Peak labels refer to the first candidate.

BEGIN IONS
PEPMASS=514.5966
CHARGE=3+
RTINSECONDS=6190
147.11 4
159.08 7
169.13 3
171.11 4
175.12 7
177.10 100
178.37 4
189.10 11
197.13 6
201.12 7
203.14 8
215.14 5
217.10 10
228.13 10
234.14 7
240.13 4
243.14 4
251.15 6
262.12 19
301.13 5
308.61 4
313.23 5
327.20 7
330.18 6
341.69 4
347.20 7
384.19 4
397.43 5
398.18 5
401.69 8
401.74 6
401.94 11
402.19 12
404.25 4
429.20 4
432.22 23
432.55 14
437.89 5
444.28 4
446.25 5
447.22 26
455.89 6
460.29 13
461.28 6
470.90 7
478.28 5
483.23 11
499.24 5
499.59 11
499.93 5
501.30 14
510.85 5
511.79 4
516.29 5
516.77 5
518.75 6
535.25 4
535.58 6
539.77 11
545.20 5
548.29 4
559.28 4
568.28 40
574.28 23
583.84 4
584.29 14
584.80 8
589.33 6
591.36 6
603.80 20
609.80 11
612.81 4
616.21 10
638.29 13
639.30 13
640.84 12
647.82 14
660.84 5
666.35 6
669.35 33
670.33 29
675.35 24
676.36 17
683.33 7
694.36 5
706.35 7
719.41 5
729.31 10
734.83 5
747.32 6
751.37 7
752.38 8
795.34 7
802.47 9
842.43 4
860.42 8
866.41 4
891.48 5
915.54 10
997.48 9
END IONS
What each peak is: {"y2 +AL": 203.14, "y6": 747.32, "y7 +L": 860.42, "y8 +H": 997.48, "y8++": 499.24, "y10++ +GL": 584.29, "y11++ +L": 640.84, "y12++ +G": 669.35, "b2 +(+57.02)-FG": 262.12, "b4 +LG": 432.22, "b6++ +LH": 341.69, "b9++ +LYH": 548.29, "b10++ +E": 612.81, "b11++ +D": 670.33, "y4-H2O": 429.20, "y6-H2O": 729.31, "b10-H2O++": 603.80, "a1": 177.10, "a3": 347.20, "int(GLG)": 228.13}
First choice: (+57.02)-FGLGLHLYHEDAL
Estimated confidence: good
Chemical formula: C72H104N18O20; Theoretical neutral mass: 1540.7674 Da; Error: +0.4 ppm; Intensity explained: 34%; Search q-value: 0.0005; Protein match: DNA repair RAD52-like protein 1, mitochondrial (RAD52-1, Q9FVV7)

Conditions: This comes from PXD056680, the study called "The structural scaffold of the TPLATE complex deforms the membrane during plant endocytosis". This one is from Arabidopsis thaliana. The digesting enzyme was trypsin.